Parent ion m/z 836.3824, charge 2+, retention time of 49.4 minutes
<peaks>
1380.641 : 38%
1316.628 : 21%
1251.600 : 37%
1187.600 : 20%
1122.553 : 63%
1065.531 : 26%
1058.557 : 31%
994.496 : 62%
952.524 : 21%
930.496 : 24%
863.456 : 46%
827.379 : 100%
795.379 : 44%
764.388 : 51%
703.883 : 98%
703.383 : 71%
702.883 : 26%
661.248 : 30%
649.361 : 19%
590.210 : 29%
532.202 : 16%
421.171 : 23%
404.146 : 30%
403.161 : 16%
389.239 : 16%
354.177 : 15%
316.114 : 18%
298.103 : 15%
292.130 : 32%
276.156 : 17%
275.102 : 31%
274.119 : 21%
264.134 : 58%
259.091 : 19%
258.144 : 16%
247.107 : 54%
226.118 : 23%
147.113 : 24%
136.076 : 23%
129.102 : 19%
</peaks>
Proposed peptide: QYEEGAMVDM[+15.9949]LLEK 99%
PTMs: oxidation on M10; Elemental formula: C71H114N16O26S2; Precursor error: -1.7 ppm; Explained intensity: 72%; Cleavages seen: 11 of 13; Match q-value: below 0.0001; Precursor neutral mass: 1670.750 Da
Assigned peaks:
<peaks>
1380.641 : 38% y(12)
1316.628 : 21% ?
1251.600 : 37% y(11)
1187.600 : 20% y(11)-CH4SO
1122.553 : 63% y(10)
1065.531 : 26% y(9)
1058.557 : 31% y(10)-CH4SO
994.496 : 62% y(8)
952.524 : 21% ?
930.496 : 24% y(8)-CH4SO
863.456 : 46% y(7)
827.379 : 100% precursor-H2O++
795.379 : 44% ?
764.388 : 51% y(6)
703.883 : 98% ?
703.383 : 71% ?
702.883 : 26% ?
661.248 : 30% b(6)-NH3
649.361 : 19% y(5)
590.210 : 29% b(5)-NH3
532.202 : 16% b(4)-H2O
421.171 : 23% b(3)
404.146 : 30% b(3)-NH3
403.161 : 16% b(3)-H2O
389.239 : 16% y(3)
354.177 : 15% ?
316.114 : 18% internal EEG
298.103 : 15% internal EEG-H2O
292.130 : 32% b(2)
276.156 : 17% y(2)
275.102 : 31% b(2)-NH3
274.119 : 21% b(2)-H2O
264.134 : 58% a(2)
259.091 : 19% internal EE
258.144 : 16% y(2)-H2O
247.107 : 54% ?
226.118 : 23% ?
147.113 : 24% y(1)
136.076 : 23% imm. Y
129.102 : 19% y(1)-H2O
</peaks>

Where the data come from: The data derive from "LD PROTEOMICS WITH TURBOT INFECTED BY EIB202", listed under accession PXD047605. Species sampled: Scophthalmus maximus. The sample: material: liver lipid droplets; time: 48 hours post-injection; treatment: PBS injection (control). The sample was digested using trypsin. Spectra were acquired by HCD fragmentation; the instrument was Q Exactive HF.